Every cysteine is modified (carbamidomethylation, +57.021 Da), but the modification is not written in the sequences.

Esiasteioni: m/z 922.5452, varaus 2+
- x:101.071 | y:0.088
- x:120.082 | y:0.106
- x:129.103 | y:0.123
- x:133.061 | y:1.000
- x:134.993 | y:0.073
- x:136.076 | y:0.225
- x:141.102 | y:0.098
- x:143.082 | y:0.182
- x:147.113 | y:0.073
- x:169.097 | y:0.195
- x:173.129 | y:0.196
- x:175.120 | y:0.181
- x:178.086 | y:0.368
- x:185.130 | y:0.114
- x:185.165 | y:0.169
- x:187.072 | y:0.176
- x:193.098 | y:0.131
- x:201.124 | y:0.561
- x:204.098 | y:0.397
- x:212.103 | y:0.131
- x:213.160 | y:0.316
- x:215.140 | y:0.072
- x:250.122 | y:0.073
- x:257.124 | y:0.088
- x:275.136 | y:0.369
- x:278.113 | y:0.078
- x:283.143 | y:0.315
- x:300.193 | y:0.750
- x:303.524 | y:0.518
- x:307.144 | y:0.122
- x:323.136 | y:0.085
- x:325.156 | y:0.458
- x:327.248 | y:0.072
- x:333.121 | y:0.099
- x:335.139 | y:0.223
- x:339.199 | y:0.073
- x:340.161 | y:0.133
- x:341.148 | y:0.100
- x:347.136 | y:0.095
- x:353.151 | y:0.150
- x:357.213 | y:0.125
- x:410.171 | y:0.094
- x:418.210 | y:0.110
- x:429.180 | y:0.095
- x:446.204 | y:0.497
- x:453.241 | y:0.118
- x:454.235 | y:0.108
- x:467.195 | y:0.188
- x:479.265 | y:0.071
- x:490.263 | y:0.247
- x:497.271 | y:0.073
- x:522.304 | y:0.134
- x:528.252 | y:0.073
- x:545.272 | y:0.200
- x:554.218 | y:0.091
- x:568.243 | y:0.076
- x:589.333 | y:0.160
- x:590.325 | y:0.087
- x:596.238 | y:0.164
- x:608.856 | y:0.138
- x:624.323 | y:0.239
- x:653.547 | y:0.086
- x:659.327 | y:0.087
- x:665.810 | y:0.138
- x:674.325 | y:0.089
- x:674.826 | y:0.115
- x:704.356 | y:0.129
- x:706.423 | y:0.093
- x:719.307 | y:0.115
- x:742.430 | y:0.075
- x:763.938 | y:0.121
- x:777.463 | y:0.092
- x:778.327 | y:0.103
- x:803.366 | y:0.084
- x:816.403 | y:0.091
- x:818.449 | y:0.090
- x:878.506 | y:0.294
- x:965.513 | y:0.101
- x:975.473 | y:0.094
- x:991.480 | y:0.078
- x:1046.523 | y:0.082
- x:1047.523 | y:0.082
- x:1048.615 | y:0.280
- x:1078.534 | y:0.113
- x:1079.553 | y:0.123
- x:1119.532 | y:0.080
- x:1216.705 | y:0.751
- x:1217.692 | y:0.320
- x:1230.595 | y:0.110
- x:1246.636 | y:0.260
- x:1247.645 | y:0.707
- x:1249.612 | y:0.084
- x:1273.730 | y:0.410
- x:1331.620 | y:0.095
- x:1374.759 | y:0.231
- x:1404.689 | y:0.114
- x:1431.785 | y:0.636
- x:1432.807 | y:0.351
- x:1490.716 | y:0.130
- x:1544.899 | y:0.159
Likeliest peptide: SIVIGTGPAGLTAAIYLAR
P(correct): 90%
Close rivals: none
Formula: C84H142N22O24
Explained intensity: 28%
Cleavages seen: 12 of 18
Precursor neutral mass: 1843.076 Da
Order not shown by the fragments: S1-I2, P8-A9, G10-L11, A14-I15, Y16-A18
Peak labels: {"1216.705": "y12", "300.193": "b3", "1431.785": "y15", "201.124": "b2", "1273.730": "y13", "878.506": "y8", "1048.615": "y10", "1374.759": "y14", "136.076": "Y immonium", "173.129": "a2", "175.120": "y1", "1544.899": "y16", "608.856": "y12^2", "522.304": "y4", "357.213": "int(LTAA)", "763.938": "y16-H2O^2", "706.423": "y6", "777.463": "y7"}

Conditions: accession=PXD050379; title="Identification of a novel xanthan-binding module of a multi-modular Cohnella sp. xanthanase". This sample is of Cohnella sp. origin. Recorded for this sample: strain: 56 VKM B-36720; genome: JAZDQE000000000; material: culture supernatant (secretome); extract: in-gel tryptic digest. enzyme=trypsin. Fragment spectra were generated by HCD and measured on Q Exactive HF.